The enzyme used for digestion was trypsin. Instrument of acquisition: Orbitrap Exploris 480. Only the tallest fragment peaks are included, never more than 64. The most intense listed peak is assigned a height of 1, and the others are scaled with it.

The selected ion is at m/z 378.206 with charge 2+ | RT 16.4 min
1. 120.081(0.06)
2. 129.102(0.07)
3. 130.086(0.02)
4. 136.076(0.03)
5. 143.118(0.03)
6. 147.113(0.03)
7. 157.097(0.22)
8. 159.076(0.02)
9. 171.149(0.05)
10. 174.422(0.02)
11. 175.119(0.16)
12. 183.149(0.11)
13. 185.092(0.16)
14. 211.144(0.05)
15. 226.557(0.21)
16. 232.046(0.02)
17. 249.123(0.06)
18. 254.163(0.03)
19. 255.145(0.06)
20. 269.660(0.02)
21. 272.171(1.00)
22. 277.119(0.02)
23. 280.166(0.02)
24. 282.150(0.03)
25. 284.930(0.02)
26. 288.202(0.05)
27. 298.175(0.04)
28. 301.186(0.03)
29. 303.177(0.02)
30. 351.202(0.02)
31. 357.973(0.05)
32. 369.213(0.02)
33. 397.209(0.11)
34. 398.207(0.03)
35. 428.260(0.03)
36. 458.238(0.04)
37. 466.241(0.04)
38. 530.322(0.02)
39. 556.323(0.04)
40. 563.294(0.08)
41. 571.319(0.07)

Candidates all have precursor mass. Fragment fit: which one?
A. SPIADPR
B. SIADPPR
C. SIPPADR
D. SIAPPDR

The peptide is SPIADPR (A).

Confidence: 95%
Ions assigned:
272.171 → y2
157.097 → a2
175.119 → y1
185.092 → b2
183.149 → internal-PI-CO
397.209 → internal-PIAD
571.319 → y5
255.145 → y2-NH3
211.144 → internal-PI
298.175 → b3
458.238 → y4
254.163 → y2-H2O
369.213 → b4
351.202 → b4-H2O
280.166 → b3-H2O